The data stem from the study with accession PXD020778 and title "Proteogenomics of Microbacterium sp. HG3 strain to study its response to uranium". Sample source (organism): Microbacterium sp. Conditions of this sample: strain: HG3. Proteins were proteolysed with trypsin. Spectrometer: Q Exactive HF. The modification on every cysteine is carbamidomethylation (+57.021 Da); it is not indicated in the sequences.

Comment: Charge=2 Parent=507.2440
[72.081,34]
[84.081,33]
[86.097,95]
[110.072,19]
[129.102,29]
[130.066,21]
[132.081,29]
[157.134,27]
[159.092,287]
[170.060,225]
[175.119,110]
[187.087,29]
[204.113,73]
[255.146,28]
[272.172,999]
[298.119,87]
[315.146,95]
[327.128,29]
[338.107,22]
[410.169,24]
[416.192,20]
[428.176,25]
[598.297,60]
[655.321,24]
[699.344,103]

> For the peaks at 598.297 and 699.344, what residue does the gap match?
Here the gap is 101.047, a match for threonine (T) with its residue mass of 101.048.

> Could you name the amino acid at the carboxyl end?
R = arginine.

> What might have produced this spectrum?
WQTPNDPR [0.99]

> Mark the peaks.
159.092: imm(W) | 175.119: y1 | 255.146: y2-NH3 | 272.172: y2 | 298.119: b2-NH3 | 315.146: b2 | 327.128: int(PND) | 416.192: b3 | 428.176: int(TPND) | 598.297: y5 | 699.344: y6

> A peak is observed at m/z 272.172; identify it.
Peak at m/z 272.172, assigned y2: the last 2 residues (PR), charge 1+.

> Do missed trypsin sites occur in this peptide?
Count: 0.

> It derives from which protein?
UPF0182 protein F6W70_05645 (F6W70_05645, A0AAD3ZZE3, Microbacterium maritypicum), residues 709 to 716 (other genes whose proteins hold it: 2).